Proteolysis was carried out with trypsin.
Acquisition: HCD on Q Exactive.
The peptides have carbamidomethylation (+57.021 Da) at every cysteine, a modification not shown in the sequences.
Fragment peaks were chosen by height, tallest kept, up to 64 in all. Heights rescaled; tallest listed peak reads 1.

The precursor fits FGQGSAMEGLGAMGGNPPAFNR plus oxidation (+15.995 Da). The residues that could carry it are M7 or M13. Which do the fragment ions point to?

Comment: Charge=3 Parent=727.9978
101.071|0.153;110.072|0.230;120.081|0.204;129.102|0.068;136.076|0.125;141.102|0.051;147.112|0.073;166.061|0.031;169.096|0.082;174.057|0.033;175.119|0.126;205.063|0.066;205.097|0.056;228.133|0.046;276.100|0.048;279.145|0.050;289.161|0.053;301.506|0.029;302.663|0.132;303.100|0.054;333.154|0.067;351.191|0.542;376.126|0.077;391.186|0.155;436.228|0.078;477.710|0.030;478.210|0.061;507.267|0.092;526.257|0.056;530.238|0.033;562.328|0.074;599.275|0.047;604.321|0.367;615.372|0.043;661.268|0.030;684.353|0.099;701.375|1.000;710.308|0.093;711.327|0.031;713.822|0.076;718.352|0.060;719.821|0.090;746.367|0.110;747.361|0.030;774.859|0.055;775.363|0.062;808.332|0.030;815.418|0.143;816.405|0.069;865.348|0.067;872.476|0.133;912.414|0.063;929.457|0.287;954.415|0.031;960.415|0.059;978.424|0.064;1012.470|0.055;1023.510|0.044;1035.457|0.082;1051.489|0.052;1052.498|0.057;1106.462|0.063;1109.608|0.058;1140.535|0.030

The location is M13: FGQGSAMEGLGAM(ox)GGNPPAFNR. Ion(s) b9 at 865.348, b10 at 978.424 and b11 at 1035.457: match for M13, no match for M7.

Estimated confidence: almost certain, 99%
Assigned peaks: 101.07 is imm Q; 120.08 is imm F; 141.10 is int PA-CO; 169.10 is int PA; 175.12 is y1; 205.06 is int M(ox)G; 205.10 is b2; 228.13 is int GLG; 276.10 is int GAM(ox); 289.16 is y2; 302.66 is y5 2+; 333.15 is b3; 351.19 is y6 2+; 376.13 is int M(ox)GGN; 436.23 is y3; 507.27 is y4; 530.24 is b6-H2O; 604.32 is y5; 661.27 is b7-H2O; 684.35 is y6-NH3; 701.38 is y6; 808.33 is b8; 815.42 is y7; 865.35 is b9; 912.41 is y9-NH3; 929.46 is y9; 960.42 is b10-H2O; 978.42 is b10; 1035.46 is b11